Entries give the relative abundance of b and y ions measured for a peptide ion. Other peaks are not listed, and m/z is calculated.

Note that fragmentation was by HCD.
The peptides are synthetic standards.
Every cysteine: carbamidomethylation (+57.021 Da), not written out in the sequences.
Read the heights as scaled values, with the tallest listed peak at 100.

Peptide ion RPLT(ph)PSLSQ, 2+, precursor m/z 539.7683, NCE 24
147.076 68 y1
234.108 100 y2
254.161 26 b2
347.193 9 y3
367.245 10 b3
466.734 10 b8^2
548.259 4 b4
732.344 15 b6
845.428 41 b7
932.460 29 b8

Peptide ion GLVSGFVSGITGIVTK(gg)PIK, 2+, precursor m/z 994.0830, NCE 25
147.113 7 y1
357.250 38 y3
561.303 46 b6
599.388 11 y4
660.372 34 b7
700.435 15 y5
747.404 17 b8
799.504 23 y6
815.980 15 y15^2
859.496 22 y16^2
909.030 11 y17^2
917.509 33 b10
969.609 34 y8
1018.557 14 b11
1070.657 67 y9
1183.741 20 y10
1188.662 11 b13
1240.762 42 y11
1287.731 9 b14
1327.794 100 y12
1426.863 43 y13

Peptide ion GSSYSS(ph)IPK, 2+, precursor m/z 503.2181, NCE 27
145.061 45 b2
147.113 16 y1
232.093 4 b3
244.166 100 y2
357.250 12 y3
387.675 13 y6^2
395.156 3 b4
431.191 30 y7^2
474.707 6 y8^2
482.188 2 b5
524.248 13 y4
611.280 65 y5
774.343 53 y6
861.375 72 y7

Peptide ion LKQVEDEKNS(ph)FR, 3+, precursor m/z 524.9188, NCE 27
175.119 15 y1
242.186 63 b2
322.187 53 y2
366.165 14 y5^2
370.245 29 b3
430.687 49 y6^2
469.313 7 b4
488.200 15 y7^2
489.186 8 y3
552.721 13 y8^2
598.356 7 b5
602.256 44 y9^2
603.229 22 y4
626.284 6 b10^2
666.285 100 y10^2
713.383 58 b6
730.332 41 y11^2
731.324 19 y5
842.425 7 b7
860.366 5 y6
975.393 7 y7
1104.436 10 y8

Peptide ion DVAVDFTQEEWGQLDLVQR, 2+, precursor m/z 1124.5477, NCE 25
175.119 9 y1
215.103 9 b2
286.140 66 b3
303.178 48 y2
385.208 7 b4
402.246 39 y3
630.357 55 y5
647.304 15 b6
743.441 38 y6
871.500 14 y7
876.410 9 b8
928.521 100 y8
1005.452 25 b9
1017.500 12 y17^2
1114.600 62 y9
1134.495 29 b10
1243.643 46 y10
1320.574 9 b11
1372.686 47 y11
1500.744 36 y12
1601.792 35 y13
1863.887 29 y15